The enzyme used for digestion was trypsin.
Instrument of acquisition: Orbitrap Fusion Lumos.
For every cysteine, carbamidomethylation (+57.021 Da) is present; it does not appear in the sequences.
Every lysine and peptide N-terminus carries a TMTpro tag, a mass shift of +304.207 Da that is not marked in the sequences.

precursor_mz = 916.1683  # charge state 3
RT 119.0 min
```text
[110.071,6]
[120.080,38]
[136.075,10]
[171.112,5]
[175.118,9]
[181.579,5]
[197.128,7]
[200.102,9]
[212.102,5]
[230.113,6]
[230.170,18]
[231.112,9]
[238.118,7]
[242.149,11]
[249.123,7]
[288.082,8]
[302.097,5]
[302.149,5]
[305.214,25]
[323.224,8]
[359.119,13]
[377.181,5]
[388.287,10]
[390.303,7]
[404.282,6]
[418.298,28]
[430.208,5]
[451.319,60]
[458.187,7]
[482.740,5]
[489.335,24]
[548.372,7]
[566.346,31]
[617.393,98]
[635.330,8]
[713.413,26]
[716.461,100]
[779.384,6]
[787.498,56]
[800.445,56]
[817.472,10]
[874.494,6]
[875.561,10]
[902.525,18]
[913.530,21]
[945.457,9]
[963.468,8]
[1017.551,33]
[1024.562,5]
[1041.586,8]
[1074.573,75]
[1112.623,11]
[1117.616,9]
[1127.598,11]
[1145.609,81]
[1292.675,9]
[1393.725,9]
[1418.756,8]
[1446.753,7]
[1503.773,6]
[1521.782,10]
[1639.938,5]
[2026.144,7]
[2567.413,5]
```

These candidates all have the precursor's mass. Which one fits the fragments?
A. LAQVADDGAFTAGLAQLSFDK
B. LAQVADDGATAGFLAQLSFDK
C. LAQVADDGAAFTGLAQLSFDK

Result: A, LAQVADDGAFTAGLAQLSFDK.

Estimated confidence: very strong
Identified fragments: 451.319 [y1]; 566.346 [y2]; 713.413 [y3]; 800.445 [y4]; 913.530 [y5]; 1041.586 [y6]; 1112.623 [y7]; 418.298 [b1]; 489.335 [b2]; 617.393 [b3]; 716.461 [b4]; 787.498 [b5]; 902.525 [b6]; 1017.551 [b7]; 1074.573 [b8]; 1145.609 [b9]; 1292.675 [b10]; 1393.725 [b11]; 1521.782 [b13]; 1024.562 [y6-NH3]; 1127.598 [b9-H2O]; 1446.753 [b12-H2O]; 1503.773 [b13-H2O]; 390.303 [a1]; 1117.616 [a9]; 171.112 [int(VA)]; 200.102 [int(AQ)]; 212.102 [int(TAG-H2O)]; 230.113 [int(TAG)]; 231.112 [int(FT-H2O)]; 242.149 [int(QL)]; 249.123 [int(FT)]; 288.082 [int(DDG)]; 302.097 [int(ADD)]; 359.119 [int(ADDG)]; 377.181 [int(GAFT)]; 120.080 [Imm-F]; 305.214 [tag ion]